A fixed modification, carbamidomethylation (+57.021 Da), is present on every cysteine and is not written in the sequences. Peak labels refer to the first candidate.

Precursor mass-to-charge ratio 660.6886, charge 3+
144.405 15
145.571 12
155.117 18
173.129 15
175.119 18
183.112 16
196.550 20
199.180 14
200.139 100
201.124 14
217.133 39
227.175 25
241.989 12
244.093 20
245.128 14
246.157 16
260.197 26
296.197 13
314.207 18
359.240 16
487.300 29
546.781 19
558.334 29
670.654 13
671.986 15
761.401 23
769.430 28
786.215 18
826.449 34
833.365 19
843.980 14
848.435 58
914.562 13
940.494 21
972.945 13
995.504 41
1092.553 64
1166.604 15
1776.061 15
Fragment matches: 175.119 y1, 246.157 y2, 359.240 y3, 487.300 y4, 558.334 y5, 769.430 y7, 826.449 y8, 940.494 y9, 227.175 b2, 314.207 b3, 296.197 b3-H2O, 199.180 a2
Peptide: ILSLQDQLENGPNAQLAR
Confidence in the match: near certain, 99%
Next best: n/a
Molecular formula: C84H142N26O29 | Explained intensity: 28% | Bond coverage: 10 of 17 | Protein: Ribosome binding protein 1a (RRBP1, A0A671YV38) | Residues: 445-462 | Measured neutral mass: 1979.044 Da

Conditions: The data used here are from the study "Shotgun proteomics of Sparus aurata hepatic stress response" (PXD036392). Organism of origin: Sparus aurata. Sample details: material: liver; trial: net handling; time: 45 days. Proteins were digested with trypsin. Measurements were performed with Q Exactive as the instrument.